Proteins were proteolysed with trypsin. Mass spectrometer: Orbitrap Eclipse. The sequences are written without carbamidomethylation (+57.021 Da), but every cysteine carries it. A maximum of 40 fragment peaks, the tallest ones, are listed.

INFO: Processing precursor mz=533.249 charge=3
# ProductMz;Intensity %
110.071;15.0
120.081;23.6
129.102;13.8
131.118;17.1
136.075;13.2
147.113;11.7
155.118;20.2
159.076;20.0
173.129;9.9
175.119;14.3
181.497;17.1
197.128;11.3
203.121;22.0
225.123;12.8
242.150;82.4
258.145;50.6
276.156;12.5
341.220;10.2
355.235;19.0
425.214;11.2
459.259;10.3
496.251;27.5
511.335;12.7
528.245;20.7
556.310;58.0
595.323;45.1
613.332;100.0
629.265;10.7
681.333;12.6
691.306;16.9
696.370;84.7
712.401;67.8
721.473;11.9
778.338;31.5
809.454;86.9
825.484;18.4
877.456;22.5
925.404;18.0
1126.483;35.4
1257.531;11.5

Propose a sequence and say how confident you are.
IQVMSNFSYHDEK
Chance of being right: 0.99

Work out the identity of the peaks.
110.071 immonium H | 120.081 immonium F | 129.102 y1-H2O | 136.075 immonium Y | 147.113 y1 | 225.123 b2-NH3 | 242.150 b2 | 258.145 y2-H2O | 276.156 y2 | 341.220 b3 | 528.245 y4 | 629.265 y10++ | 691.306 y5 | 778.338 y6 | 925.404 y7 | 1126.483 y9 | 1257.531 y10
Probable second peptide in the scan: GALLVGPPGTGK, 2+, precursor 533.82. Ions: 355.235 b4 | 459.259 y5 | 556.310 y6 | 613.332 y7 | 712.401 y8 | 825.484 y9